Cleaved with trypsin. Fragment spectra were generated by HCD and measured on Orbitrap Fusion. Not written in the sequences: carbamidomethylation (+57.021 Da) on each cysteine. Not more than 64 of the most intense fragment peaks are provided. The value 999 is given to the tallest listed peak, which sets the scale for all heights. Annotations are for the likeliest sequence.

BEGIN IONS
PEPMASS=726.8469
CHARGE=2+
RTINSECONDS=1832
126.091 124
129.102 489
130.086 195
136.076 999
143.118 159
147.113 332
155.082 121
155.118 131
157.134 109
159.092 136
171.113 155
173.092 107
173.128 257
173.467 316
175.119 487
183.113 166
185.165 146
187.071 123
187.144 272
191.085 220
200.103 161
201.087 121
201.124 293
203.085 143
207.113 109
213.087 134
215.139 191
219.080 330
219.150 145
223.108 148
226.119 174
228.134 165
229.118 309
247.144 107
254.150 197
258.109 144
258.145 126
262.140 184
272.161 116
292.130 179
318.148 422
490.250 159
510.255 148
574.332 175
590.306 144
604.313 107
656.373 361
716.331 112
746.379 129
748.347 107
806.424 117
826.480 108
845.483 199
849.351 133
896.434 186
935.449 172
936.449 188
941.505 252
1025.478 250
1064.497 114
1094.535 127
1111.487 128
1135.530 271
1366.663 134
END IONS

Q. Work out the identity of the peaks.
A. 147.11 is y(1) +K; 262.14 is y(2) +D; 510.26 is y(4) +TF; 896.43 is y(8); 1025.48 is y(9) +E; 229.12 is b(2) +LD; 129.10 is y(1)-H2O; 130.09 is y(1)-NH3; 1135.53 is y(10)-H2O; 201.12 is a(2); 272.16 is a(3)

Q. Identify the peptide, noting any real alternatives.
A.
#1 LDAQEGETVTFDK [firm, 99%]
Further peaks fit a co-eluting peptide: M(ox)AVAESGMGIVEDK (2+), giving 219.08 is b(2); 318.15 is b(3); 490.25 is y(4); 935.45 is y(9); 1064.50 is y(10)